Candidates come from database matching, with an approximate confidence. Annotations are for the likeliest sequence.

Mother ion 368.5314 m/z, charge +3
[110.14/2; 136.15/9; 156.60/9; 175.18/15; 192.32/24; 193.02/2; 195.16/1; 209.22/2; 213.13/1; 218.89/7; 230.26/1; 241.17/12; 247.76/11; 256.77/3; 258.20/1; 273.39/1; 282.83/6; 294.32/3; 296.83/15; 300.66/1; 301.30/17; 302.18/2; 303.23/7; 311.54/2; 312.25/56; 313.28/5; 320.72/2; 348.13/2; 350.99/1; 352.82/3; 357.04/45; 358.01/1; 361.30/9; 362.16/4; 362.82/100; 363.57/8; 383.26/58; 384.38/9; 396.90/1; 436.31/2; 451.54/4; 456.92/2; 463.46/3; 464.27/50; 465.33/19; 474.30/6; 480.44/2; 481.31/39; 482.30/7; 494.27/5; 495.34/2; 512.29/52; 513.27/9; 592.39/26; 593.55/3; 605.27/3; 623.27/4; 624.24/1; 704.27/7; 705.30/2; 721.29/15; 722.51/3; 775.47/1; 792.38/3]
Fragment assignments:
mz,ion
175.18,y(1)
312.25,y(2)
156.60,y(2)++
383.26,y(3)
192.32,y(3)++
512.29,y(4)
256.77,y(4)++
301.30,b(1)
464.27,b(2)
592.39,b(3)
296.83,b(3)++
721.29,b(4)
361.30,b(4)++
792.38,b(5)
494.27,y(4)-H2O
247.76,y(4)-H2O++
436.31,a(2)
362.82,parent-H2O+++
110.14,imm(H)
136.15,imm(Y)
384.38,y(3) isotope
495.34,y(4)-H2O isotope
513.27,y(4) isotope
593.55,b(3) isotope
Proposed sequence: [+229.1629]-AYQEAHR - high, 99%
Modified residues: a TMT 6/10/11-plex tag on the N-terminus | Molecular formula: C45[13C]4H75N14[15N]O14 | Calculated mass: 1102.5722 Da | Mass error: +0.1 ppm | Intensity explained: 69% | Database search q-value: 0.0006 | Measured neutral mass: 1102.572 Da | Residues the ladder does not order: none

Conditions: The sample comes from Paratrimastix pyriformis. The sample: material: cells; tmt channels: differential centrifugation subcellular fractions (LOPIT). Cleavage enzyme: trypsin. The instrument in this experiment was Orbitrap Fusion; ions were fragmented by CID. Fragments were measured at unit resolution, so match them within 0.5 m/z.